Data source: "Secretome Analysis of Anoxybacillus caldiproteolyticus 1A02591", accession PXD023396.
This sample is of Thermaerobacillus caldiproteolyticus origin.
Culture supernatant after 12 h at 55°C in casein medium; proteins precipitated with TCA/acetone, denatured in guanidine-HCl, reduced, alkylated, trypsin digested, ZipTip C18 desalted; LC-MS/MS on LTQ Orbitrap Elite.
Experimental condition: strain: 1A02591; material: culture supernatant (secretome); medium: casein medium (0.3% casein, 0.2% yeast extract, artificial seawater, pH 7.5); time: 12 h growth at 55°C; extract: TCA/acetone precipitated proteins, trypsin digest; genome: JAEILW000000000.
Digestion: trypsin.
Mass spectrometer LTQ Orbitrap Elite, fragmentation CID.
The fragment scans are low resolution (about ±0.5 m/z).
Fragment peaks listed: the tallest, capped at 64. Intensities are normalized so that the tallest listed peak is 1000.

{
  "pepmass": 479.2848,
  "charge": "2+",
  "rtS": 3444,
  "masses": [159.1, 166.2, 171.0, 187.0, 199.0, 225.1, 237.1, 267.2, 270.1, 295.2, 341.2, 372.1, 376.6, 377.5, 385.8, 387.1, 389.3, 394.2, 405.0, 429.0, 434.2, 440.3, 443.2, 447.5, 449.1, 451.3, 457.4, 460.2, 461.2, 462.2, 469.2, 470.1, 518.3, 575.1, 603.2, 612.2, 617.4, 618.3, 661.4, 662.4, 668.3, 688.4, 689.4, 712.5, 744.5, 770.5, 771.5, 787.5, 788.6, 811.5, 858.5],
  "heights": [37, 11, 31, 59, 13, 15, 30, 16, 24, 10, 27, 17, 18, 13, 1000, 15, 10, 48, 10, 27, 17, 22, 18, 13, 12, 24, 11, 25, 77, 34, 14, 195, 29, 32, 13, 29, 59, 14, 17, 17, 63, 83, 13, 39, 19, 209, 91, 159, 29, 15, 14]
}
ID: VAVAVEELK - 0.99
PTMs: none | Formula: C43H76N10O14 | Share of listed intensity explained: 36% | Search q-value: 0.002 | Protein: Chaperonin GroEL (groEL, A0A7V9ZA54) | Position in protein: 123-131 | Observed mass: 956.555 Da
Fragment annotation: 171.0 -> b2 | 270.1 -> b3 | 341.2 -> b4 | 394.2 -> y7^2+ | 440.3 -> b5 | 470.1 -> precursor-H2O^2+ | 518.3 -> y4 | 617.4 -> y5 | 618.3 -> y5 M+1 | 688.4 -> y6 | 689.4 -> y6 M+1 | 770.5 -> y7-NH3 | 771.5 -> y7-NH3 M+1 | 787.5 -> y7 | 788.6 -> y7 M+1